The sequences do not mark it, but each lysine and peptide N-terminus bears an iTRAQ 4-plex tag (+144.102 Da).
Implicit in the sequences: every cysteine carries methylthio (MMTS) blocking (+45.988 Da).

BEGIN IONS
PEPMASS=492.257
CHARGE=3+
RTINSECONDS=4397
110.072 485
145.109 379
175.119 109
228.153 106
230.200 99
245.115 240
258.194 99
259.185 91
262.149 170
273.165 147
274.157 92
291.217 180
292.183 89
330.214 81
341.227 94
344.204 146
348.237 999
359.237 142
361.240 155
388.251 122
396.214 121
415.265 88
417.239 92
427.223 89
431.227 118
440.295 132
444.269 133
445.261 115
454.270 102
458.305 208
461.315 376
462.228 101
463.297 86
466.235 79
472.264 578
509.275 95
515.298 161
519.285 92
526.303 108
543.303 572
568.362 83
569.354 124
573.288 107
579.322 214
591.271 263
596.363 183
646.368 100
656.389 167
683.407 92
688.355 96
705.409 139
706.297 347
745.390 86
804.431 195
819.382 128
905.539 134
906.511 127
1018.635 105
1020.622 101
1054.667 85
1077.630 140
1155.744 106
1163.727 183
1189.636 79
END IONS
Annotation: 175.119 (y1), 262.149 (y2), 462.228 (y4), 591.271 (y5), 706.297 (y6), 819.382 (y7), 273.165 (b1), 344.204 (b2), 472.264 (b3), 543.303 (b4), 656.389 (b5), 444.269 (a3), 145.109 (whole tag)
Candidate peptides:
1. QAQALLDEAESR	very strong
Chemical formula: C58[13C]3H103N18[15N]O23; Calculated monoisotopic mass: 1473.7545 Da; Matched intensity: 30%; Bonds covered: 10 of 11; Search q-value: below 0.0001; Residues whose order the peaks leave open: A9-E10

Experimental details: Biological source: Acidithiobacillus ferrooxidans ATCC 53993. Cells washed, sonicated; proteins precipitated, reduced (TCEP), alkylated (MMTS), trypsin-digested, iTRAQ 4-plex labelled (114 control, 115 adapted 100 mM CdSO4, 116 75 mM CdSO4 shock), pooled; nanoLC C18 250 min gradient, TripleTOF 5600 IDA. Sample details: strain: ATCC 53993; material: cells; itraq mix: control (114), adapted to 100 mM CdSO4 (115), 60 min shock in 75 mM CdSO4 (116). Proteins were proteolysed with trypsin. Instrument: TripleTOF 5600.